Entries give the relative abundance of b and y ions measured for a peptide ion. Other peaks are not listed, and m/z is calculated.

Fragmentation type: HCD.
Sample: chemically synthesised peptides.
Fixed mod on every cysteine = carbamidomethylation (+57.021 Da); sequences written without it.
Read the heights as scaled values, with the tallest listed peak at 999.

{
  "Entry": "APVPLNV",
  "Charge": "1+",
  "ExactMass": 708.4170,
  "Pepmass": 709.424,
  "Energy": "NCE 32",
  "data": [[169.097, 140, "b2"], [232.129, 330, "y2"], [268.166, 90, "b3"], [345.213, 60, "y3"], [365.218, 60, "b4"], [442.266, 999, "y4"], [478.302, 50, "b5"], [541.334, 50, "y5"], [592.345, 20, "b6"], [638.387, 20, "y6"]]
}

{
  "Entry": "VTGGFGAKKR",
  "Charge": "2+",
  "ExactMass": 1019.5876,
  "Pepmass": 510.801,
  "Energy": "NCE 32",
  "data": [[175.119, 240, "y1"], [201.123, 210, "b2"], [315.166, 40, "b4"], [353.722, 60, "y6^2+"], [382.232, 120, "y7^2+"], [410.743, 519, "y8^2+"], [461.267, 999, "y9^2+"], [559.367, 380, "y5"], [706.436, 130, "y6"], [763.457, 150, "y7"], [820.479, 909, "y8"], [921.526, 300, "y9"]]
}

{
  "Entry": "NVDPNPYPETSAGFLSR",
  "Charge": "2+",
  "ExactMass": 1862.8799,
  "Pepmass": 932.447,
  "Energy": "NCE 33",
  "data": [[175.119, 30, "y1"], [214.119, 220, "b2"], [262.151, 30, "y2"], [329.146, 160, "b3"], [375.235, 20, "y3"], [426.198, 40, "b4"], [522.303, 10, "y4"], [532.772, 160, "y10^2+"], [540.241, 20, "b5"], [579.325, 60, "y5"], [614.304, 40, "y11^2+"], [637.294, 20, "b6"], [650.362, 40, "y6"], [662.830, 90, "y12^2+"], [719.852, 20, "y13^2+"], [737.394, 50, "y7"], [768.378, 90, "y14^2+"], [800.357, 30, "b7"], [825.892, 10, "y15^2+"], [838.442, 120, "y8"], [967.484, 50, "y9"], [1064.537, 999, "y10"], [1227.600, 100, "y11"], [1324.653, 519, "y12"], [1438.696, 50, "y13"], [1535.749, 160, "y14"], [1650.776, 10, "y15"]]
}

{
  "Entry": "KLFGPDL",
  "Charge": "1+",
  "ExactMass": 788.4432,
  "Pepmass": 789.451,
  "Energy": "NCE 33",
  "data": [[242.186, 70, "b2"], [247.129, 70, "y2"], [344.182, 999, "y3"], [389.255, 350, "b3"], [401.203, 579, "y4"], [446.276, 240, "b4"], [543.329, 20, "b5"], [548.271, 450, "y5"], [658.356, 190, "b6"], [661.356, 90, "y6"]]
}

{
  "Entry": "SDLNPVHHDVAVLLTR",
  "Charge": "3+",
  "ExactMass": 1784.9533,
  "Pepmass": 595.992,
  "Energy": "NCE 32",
  "data": [[175.119, 70, "y1"], [203.066, 230, "b2"], [276.167, 40, "y2"], [316.150, 190, "b3"], [389.251, 130, "y3"], [430.193, 80, "b4"], [502.335, 230, "y4"], [508.233, 100, "b9^2+"], [512.301, 170, "y9^2+"], [527.246, 10, "b5"], [557.767, 70, "b10^2+"], [580.830, 539, "y10^2+"], [593.286, 110, "b11^2+"], [601.403, 180, "y5"], [630.365, 70, "y11^2+"], [642.820, 20, "b12^2+"], [672.440, 290, "y6"], [678.891, 999, "y12^2+"], [735.912, 370, "y13^2+"], [763.373, 10, "b7"], [771.509, 140, "y7"], [792.454, 140, "y14^2+"], [849.968, 40, "y15^2+"], [886.536, 200, "y8"], [1015.459, 10, "b9"], [1023.595, 260, "y9"], [1160.653, 100, "y10"], [1185.565, 10, "b11"]]
}

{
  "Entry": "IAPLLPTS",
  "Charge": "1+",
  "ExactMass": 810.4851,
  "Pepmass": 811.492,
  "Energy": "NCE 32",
  "data": [[185.128, 40, "b2"], [282.181, 200, "b3"], [304.150, 20, "y3"], [395.265, 30, "b4"], [417.234, 999, "y4"], [530.318, 50, "y5"], [627.371, 220, "y6"], [698.408, 40, "y7"]]
}

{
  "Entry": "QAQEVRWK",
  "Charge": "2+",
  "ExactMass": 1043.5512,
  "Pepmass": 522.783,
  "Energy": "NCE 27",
  "data": [[147.113, 679, "y1"], [200.103, 460, "b2"], [328.162, 160, "b3"], [333.192, 210, "y2"], [423.235, 460, "y6^2+"], [449.730, 549, "b7^2+"], [458.754, 370, "y7^2+"], [489.293, 490, "y3"], [588.362, 729, "y4"], [712.374, 160, "b6"], [717.404, 729, "y5"], [845.463, 999, "y6"], [898.453, 300, "b7"], [916.500, 280, "y7"]]
}

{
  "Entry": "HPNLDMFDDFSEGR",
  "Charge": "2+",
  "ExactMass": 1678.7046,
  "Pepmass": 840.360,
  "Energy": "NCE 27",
  "data": [[175.119, 30, "y1"], [232.140, 120, "y2"], [235.119, 909, "b2"], [349.162, 10, "b3"], [448.215, 30, "y4"], [462.246, 30, "b4"], [577.273, 60, "b5"], [595.283, 270, "y5"], [708.313, 40, "b6"], [710.310, 200, "y6"], [771.830, 999, "y13^2+"], [825.337, 80, "y7"], [855.382, 10, "b7"], [970.409, 50, "b8"], [972.406, 120, "y8"], [1085.436, 60, "b9"], [1103.446, 170, "y9"], [1218.473, 120, "y10"], [1331.557, 170, "y11"], [1445.600, 400, "y12"], [1542.653, 110, "y13"]]
}

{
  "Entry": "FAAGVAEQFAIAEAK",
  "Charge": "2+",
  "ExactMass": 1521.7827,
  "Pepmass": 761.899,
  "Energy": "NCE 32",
  "data": [[147.113, 90, "y1"], [218.150, 210, "y2"], [219.113, 739, "b2"], [290.150, 180, "b3"], [347.171, 330, "b4"], [418.230, 639, "y4"], [446.240, 100, "b5"], [517.277, 20, "b6"], [531.314, 230, "y5"], [602.351, 270, "y6"], [646.320, 40, "b7"], [749.419, 300, "y7"], [774.378, 70, "b8"], [877.478, 270, "y8"], [992.484, 10, "b10"], [1006.520, 380, "y9"], [1077.557, 999, "y10"], [1105.568, 20, "b11"], [1176.626, 120, "y11"], [1233.647, 250, "y12"], [1304.684, 170, "y13"], [1305.647, 50, "b13"], [1375.722, 20, "y14"]]
}

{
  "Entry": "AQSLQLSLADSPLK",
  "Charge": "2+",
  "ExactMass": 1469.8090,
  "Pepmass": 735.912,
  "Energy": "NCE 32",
  "data": [[147.113, 100, "y1"], [200.103, 829, "b2"], [260.197, 30, "y2"], [287.135, 430, "b3"], [357.250, 320, "y3"], [372.219, 60, "y7^2+"], [400.219, 100, "b4"], [444.282, 470, "y4"], [528.278, 60, "b5"], [559.309, 180, "y5"], [630.346, 280, "y6"], [641.362, 50, "b6"], [743.430, 250, "y7"], [830.462, 989, "y8"], [943.546, 899, "y9"], [1071.604, 699, "y10"], [1184.688, 320, "y11"], [1271.721, 999, "y12"]]
}

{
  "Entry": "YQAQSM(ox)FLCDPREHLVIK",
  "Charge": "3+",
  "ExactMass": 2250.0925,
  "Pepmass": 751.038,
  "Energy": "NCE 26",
  "data": [[147.113, 110, "y1"], [260.197, 70, "y2"], [292.129, 430, "b2"], [363.166, 100, "b3"], [496.306, 470, "y8^2+"], [633.835, 60, "y10^2+"], [690.377, 30, "y11^2+"], [763.911, 70, "y12^2+"], [837.429, 80, "y13^2+"], [880.945, 360, "y14^2+"], [890.383, 30, "b14^2+"], [944.974, 250, "y15^2+"], [980.493, 999, "y16^2+"], [991.605, 140, "y8"], [1044.522, 30, "y17^2+"], [1260.502, 50, "b10"]]
}

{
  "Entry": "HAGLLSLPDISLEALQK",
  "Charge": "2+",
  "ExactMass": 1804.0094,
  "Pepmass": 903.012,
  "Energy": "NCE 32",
  "data": [[147.113, 130, "y1"], [209.103, 799, "b2"], [266.125, 220, "b3"], [275.171, 220, "y2"], [379.209, 490, "b4"], [388.255, 150, "y3"], [459.293, 240, "y4"], [492.293, 450, "b5"], [509.290, 90, "b10^2+"], [552.806, 90, "b11^2+"], [579.325, 250, "b6"], [588.335, 130, "y5"], [673.869, 110, "b13^2+"], [692.409, 470, "b7"], [701.419, 80, "y6"], [788.451, 190, "y7"], [901.535, 190, "y8"], [904.489, 140, "b9"], [1016.562, 60, "y9"], [1017.573, 140, "b10"], [1104.605, 150, "b11"], [1113.615, 999, "y10"], [1217.689, 50, "b12"], [1226.699, 150, "y11"], [1313.731, 390, "y12"], [1346.731, 100, "b13"], [1417.769, 170, "b14"], [1426.815, 230, "y13"], [1530.853, 130, "b15"], [1539.899, 80, "y14"], [1596.921, 290, "y15"], [1667.958, 90, "y16"]]
}

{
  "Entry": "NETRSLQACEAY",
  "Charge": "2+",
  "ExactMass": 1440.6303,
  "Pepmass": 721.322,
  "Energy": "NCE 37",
  "data": [[182.081, 969, "y1"], [244.093, 270, "b2"], [253.118, 330, "y2"], [345.140, 40, "b3"], [351.182, 30, "b6^2+"], [382.161, 20, "y3"], [415.212, 230, "b7^2+"], [450.730, 130, "b8^2+"], [501.242, 190, "b4"], [530.746, 20, "b9^2+"], [542.192, 40, "y4"], [588.274, 200, "b5"], [701.358, 529, "b6"], [829.416, 999, "b7"], [900.453, 949, "b8"], [1060.484, 270, "b9"], [1097.504, 30, "y9"], [1189.527, 340, "b10"], [1198.552, 90, "y10"], [1260.564, 70, "b11"]]
}

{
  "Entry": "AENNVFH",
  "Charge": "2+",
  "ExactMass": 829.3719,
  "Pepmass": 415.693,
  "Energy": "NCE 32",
  "data": [[156.077, 999, "y1"], [201.087, 330, "b2"], [303.145, 889, "y2"], [315.130, 20, "b3"], [402.214, 140, "y3"], [516.257, 110, "y4"], [630.299, 270, "y5"], [759.342, 40, "y6"]]
}